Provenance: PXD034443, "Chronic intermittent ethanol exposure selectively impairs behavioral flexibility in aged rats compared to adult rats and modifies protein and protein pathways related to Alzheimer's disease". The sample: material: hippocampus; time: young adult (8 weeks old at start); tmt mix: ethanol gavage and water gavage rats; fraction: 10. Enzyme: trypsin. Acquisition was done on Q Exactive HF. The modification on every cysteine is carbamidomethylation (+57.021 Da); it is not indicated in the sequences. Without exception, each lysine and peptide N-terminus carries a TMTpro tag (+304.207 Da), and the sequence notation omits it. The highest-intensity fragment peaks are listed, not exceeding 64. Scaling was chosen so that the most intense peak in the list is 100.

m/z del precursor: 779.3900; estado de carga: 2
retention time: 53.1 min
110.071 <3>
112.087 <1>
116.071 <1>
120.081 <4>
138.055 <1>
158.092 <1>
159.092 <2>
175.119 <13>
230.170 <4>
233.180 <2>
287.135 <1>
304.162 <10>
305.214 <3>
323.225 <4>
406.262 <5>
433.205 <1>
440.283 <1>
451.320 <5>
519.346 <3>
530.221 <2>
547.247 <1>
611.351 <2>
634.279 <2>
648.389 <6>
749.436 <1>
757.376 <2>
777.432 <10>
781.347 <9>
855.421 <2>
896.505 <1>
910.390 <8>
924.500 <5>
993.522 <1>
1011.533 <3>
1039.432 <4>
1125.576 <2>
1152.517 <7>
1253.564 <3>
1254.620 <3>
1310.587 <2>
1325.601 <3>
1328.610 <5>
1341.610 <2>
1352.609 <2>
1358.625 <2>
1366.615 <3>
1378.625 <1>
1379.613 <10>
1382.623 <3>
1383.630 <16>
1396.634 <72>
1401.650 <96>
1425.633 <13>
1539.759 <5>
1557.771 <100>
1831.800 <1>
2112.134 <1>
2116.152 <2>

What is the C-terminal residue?
R, arginine.

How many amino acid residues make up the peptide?
A total of 10 residues.

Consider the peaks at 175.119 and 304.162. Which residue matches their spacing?
Gap 129.043: glutamate (E), residue mass 129.043.

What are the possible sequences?
TLEEFSNEER
Probability: 99%

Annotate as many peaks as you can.
y(1)+: 175.119
y(2)+: 304.162
y(3)+: 433.205
y(4)+: 547.247
y(5)+: 634.279
y(6)+: 781.347
y(7)+: 910.390
y(8)+: 1039.432
y(9)+: 1152.517
b(1)+: 406.262
b(2)+: 519.346
b(3)+: 648.389
b(4)+: 777.432
b(5)+: 924.500
b(6)+: 1011.533
b(7)+: 1125.576
b(8)+: 1254.620
y(1)-NH3+: 158.092
y(2)-NH3+: 287.135
y(4)-NH3+: 530.221
b(6)-H2O+: 993.522
a(4)+: 749.436
a(5)+: 896.505
precursor+: 1557.771
Imm-R-NH3: 112.087
Imm-F: 120.081
cleaved tag: 305.214

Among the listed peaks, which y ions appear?
y1, y2, y3, y4, y5, y6, y7, y8 and y9.

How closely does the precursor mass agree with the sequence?
The calculated m/z is 779.3894, so the error is +0.7 ppm.

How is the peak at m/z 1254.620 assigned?
The peak at m/z 1254.620 is assigned to b(8)+, which represents the first 8 residues (TLEEFSNE), charge 1+.